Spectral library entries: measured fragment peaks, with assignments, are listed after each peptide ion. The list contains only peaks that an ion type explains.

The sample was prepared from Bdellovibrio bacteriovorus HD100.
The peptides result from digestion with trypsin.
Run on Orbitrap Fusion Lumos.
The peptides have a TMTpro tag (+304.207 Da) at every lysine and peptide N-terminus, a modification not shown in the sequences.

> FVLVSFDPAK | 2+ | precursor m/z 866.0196
305.214 [11.6] [intact tag]
424.288 [10.8] [a1+]
451.319 [25.2] [y1+]
452.282 [38.5] [b1+]
522.356 [4.7] [y2+]
523.355 [5.9] [a2+]
551.350 [37.6] [b2+]
601.396 [2.4] [y3-H2O+]
619.409 [100.0] [y3+]
636.441 [3.7] [a3+]
664.434 [42.8] [b3+]
734.436 [12.4] [y4+]
735.505 [4.0] [a4+]
763.502 [29.3] [b4+]
832.523 [3.9] [b5-H2O+]
850.532 [10.9] [b5+]
857.011 [3.2] [prec-H2O++]
881.504 [5.2] [y5+]
950.530 [1.6] [y6-H2O+]
968.535 [22.1] [y6+]
979.589 [4.9] [b6-H2O+]
997.602 [2.4] [b6+]
1067.603 [7.9] [y7+]
1112.629 [40.4] [b7+]
1180.691 [7.1] [y8+]
1279.757 [4.3] [y9+]
1280.724 [3.3] [b9+]
Probability correct: 99%

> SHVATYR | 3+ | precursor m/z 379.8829
110.071 [49.3] [H immonium]
136.076 [11.1] [Y immonium]
158.092 [6.1] [y1-NH3+]
175.119 [18.8] [y1+]
237.123 [5.2] [internal-TY-CO]
256.151 [5.4] [b2-H2O++]
265.118 [3.3] [internal-TY]
265.156 [23.4] [b2++]
305.215 [8.1] [intact tag]
321.156 [16.6] [y2-NH3+]
338.182 [7.4] [y2+]
364.251 [9.8] [a1+]
373.701 [7.3] [y6++]
392.246 [74.9] [b1+]
422.202 [5.0] [y3-NH3+]
439.229 [20.9] [y3+]
492.254 [7.4] [y4-H2O+]
493.240 [4.4] [y4-NH3+]
501.310 [18.1] [a2+]
510.266 [100.0] [y4+]
511.297 [6.4] [b2-H2O+]
529.305 [44.9] [b2+]
591.321 [1.5] [y5-H2O+]
592.308 [1.1] [y5-NH3+]
609.335 [40.6] [y5+]
746.392 [4.3] [y6+]
Probability correct: 99%

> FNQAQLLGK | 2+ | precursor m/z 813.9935
305.214 [27.7] [intact tag]
424.287 [18.1] [a1+]
442.202 [4.9] [internal-NQAQ]
451.320 [29.3] [y1+]
452.282 [40.9] [b1+]
508.340 [100.0] [y2+]
538.328 [4.8] [a2+]
566.323 [26.1] [b2+]
621.424 [60.4] [y3+]
666.390 [12.7] [a3+]
694.384 [42.8] [b3+]
734.509 [41.4] [y4+]
737.425 [10.9] [a4+]
765.420 [40.2] [b4+]
804.985 [10.3] [prec-H2O++]
805.482 [37.8] [prec-NH3++]
862.568 [25.3] [y5+]
865.486 [13.0] [a5+]
876.456 [6.3] [b5-NH3+]
893.477 [77.8] [b5+]
933.604 [34.2] [y6+]
978.573 [7.6] [a6+]
1006.563 [69.6] [b6+]
1061.663 [9.2] [y7+]
1091.651 [6.0] [a7+]
1102.611 [6.3] [b7-NH3+]
1119.645 [48.9] [b7+]
1175.710 [21.4] [y8+]
1176.670 [12.5] [b8+]
Probability correct: 99%

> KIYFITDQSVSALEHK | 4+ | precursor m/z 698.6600
294.692 [50.1] [y2++]
305.215 [14.6] [intact tag]
350.208 [14.0] [y3-H2O++]
359.215 [9.7] [y3++]
369.262 [22.1] [b1++]
415.755 [11.0] [y4++]
425.805 [15.1] [b2++]
451.275 [15.4] [y5++]
451.318 [100.0] [y1+]
494.789 [12.3] [y6++]
507.335 [45.2] [b3++]
580.869 [83.7] [b4++]
588.378 [81.0] [y2+]
637.411 [87.8] [b5++]
687.935 [62.0] [b6++]
694.158 [12.6] [prec-H2O++++]
717.418 [50.2] [y3+]
745.446 [87.6] [b7++]
759.911 [11.3] [y11++]
809.477 [48.3] [b8++]
830.502 [23.6] [y4+]
843.985 [64.2] [b9-H2O++]
852.991 [63.5] [b9++]
901.538 [17.7] [y5+]
937.039 [23.6] [b11-H2O++]
946.041 [16.9] [b11++]
972.555 [14.0] [b12-H2O++]
988.573 [28.5] [y6+]
1038.092 [8.7] [b13++]
Probability correct: 99%

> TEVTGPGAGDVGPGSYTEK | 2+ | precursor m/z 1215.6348
406.260 [32.1] [b1+]
535.306 [86.5] [b2+]
580.359 [38.6] [y2+]
634.372 [94.2] [b3+]
681.407 [36.9] [y3+]
735.420 [100.0] [b4+]
792.437 [77.0] [b5+]
1085.581 [75.6] [y7+]
1142.603 [94.5] [y8+]
1189.593 [49.0] [b10+]
1207.131 [33.8] [prec-NH3++]
Probability correct: 99%